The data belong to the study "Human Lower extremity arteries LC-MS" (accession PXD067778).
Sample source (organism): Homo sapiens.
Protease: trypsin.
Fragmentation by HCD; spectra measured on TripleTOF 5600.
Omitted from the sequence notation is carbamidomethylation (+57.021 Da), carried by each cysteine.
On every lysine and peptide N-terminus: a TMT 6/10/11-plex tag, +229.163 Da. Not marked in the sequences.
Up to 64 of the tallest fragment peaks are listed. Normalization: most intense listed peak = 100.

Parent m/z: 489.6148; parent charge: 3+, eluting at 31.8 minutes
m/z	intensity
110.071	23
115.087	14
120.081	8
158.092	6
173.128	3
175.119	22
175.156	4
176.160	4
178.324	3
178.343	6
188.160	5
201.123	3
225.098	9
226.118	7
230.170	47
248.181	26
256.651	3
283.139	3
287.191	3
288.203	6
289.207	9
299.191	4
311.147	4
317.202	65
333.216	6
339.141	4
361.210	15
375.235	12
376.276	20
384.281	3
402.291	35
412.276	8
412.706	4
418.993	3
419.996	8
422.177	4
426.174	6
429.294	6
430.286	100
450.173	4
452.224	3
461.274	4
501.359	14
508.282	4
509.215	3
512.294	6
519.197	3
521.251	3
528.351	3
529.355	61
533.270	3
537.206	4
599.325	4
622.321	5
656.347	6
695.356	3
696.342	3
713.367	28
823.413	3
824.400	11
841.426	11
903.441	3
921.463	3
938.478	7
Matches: {"SIVPQGGSHSLR": "99%"}
Modified residues: only the fixed ones; Formula: C60[13C]4H108N19[15N]O19; Calculated monoisotopic mass: 1465.8204 Da; Error: +1.5 ppm; Intensity explained: 73%; Bonds covered: 11 of 11; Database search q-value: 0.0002; From protein: Basement membrane-specific heparan sulfate proteoglycan core protein (HSPG2, P98160); Residues: 1686-1697; Order not fixed by the main ion series: none
Fragment annotation: 175.119 (y1+); 288.203 (y2+); 375.235 (y3+); 512.294 (y4+); 256.651 (y4++); 599.325 (y5+); 656.347 (y6+); 713.367 (y7+); 841.426 (y8+); 938.478 (y9+); 317.202 (b1+); 430.286 (b2+); 529.355 (b3+); 158.092 (y1-NH3+); 695.356 (y7-H2O+); 696.342 (y7-NH3+); 823.413 (y8-H2O+); 824.400 (y8-NH3+); 412.706 (y8-NH3++); 412.276 (b2-H2O+); 289.207 (a1+); 402.291 (a2+); 501.359 (a3+); 173.128 (int SL-CO); 201.123 (int SL); 225.098 (int SH); 226.118 (int PQ); 283.139 (int PQG); 339.141 (int GGSH); 110.071 (imm H); 230.170 (whole tag)